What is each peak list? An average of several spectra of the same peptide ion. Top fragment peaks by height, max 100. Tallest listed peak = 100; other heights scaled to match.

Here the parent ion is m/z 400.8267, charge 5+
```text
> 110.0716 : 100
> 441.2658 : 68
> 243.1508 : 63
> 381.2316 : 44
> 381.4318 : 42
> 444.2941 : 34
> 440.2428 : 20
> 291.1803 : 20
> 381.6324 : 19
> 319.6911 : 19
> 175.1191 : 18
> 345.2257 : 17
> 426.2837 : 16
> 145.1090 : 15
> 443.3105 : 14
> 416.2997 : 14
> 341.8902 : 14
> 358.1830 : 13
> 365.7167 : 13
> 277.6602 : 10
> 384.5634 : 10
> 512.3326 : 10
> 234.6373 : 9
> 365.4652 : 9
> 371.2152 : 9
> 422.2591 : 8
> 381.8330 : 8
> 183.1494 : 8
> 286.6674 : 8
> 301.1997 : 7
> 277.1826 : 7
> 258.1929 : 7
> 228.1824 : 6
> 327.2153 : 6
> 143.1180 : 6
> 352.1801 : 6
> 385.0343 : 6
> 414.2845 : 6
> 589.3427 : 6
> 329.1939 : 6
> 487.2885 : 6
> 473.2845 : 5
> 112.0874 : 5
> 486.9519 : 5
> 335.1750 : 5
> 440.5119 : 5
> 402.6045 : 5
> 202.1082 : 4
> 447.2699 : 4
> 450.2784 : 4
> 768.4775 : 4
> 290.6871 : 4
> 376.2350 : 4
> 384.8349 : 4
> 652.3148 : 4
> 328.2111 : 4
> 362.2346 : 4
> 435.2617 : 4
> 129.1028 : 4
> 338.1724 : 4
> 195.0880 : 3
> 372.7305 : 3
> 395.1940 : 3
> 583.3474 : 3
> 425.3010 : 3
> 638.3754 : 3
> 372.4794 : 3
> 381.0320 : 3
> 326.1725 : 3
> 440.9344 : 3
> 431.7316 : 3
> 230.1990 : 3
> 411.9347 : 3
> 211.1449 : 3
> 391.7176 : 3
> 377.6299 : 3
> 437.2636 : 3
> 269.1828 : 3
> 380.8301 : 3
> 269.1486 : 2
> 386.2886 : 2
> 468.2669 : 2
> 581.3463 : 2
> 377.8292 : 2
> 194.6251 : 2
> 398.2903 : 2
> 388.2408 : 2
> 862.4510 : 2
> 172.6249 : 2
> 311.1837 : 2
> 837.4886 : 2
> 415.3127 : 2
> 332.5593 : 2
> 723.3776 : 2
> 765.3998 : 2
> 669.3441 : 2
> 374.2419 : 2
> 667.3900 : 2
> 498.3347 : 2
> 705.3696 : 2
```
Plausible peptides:
#1 [iTRAQ4plex]-LSVHGLK[iTRAQ4plex]PLDS[Phospho]PGRR (prob. 99%)
Modifications: an iTRAQ 4-plex tag on the N-terminus, an iTRAQ 4-plex tag on K7 and phosphorylation on S11
Elemental formula: C79[13C]6H147N26[15N]2O25P
Calculated mass: 1999.0972 Da
Intensity explained: 65%
Bond coverage: 13 of 14
Residues whose order the peaks leave open: G13-R14
Peak identities: 110.0716 (imm H), 243.1508 (y(4)++), 381.2316 (parent-H3PO4^5), 381.4318 (parent-H3PO4^5 iso1), 444.2941 (b(3)), 440.2428 (y(8)-H3PO4++), 291.1803 (b(4)++), 381.6324 (parent-H3PO4^5 iso2), 319.6911 (b(5)++), 175.1191 (y(1)), 345.2257 (b(2)), 426.2837 (b(3)-H2O), 145.1090 (intact tag), 443.3105 (int(GLK[iTRAQ4plex])), 416.2997 (a(3)), 341.8902 (b(7)+++), 277.6602 (y(5)-H3PO4++), 512.3326 (b(7)++), 234.6373 (y(4)-NH3++), 371.2152 (y(3)-NH3), 381.8330 (parent-H3PO4^5 iso3), 183.1494 (int(PL-CO)), 258.1929 (b(1)), 327.2153 (b(2)-H2O), 112.0874 (imm R-NH3), 335.1750 (y(6)-H3PO4++), 450.2784 (b(10)+++), 376.2350 (b(6)++), 195.0880 (int(HG)), 638.3754 (b(5)), 326.1725 (int(PLD)), 230.1990 (a(1)), 411.9347 (b(9)+++), 211.1449 (int(PL)), 391.7176 (y(7)-H3PO4++), 386.2886 (int(LK[iTRAQ4plex])), 468.2669 (y(4)-NH3), 194.6251 (y(3)++), 388.2408 (y(3)), 311.1837 (int(PGR)), 669.3441 (y(6)-H3PO4), 374.2419 (b(8)+++)

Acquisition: The biological material was derived from Mus musculus. The method of fragmentation was HCD.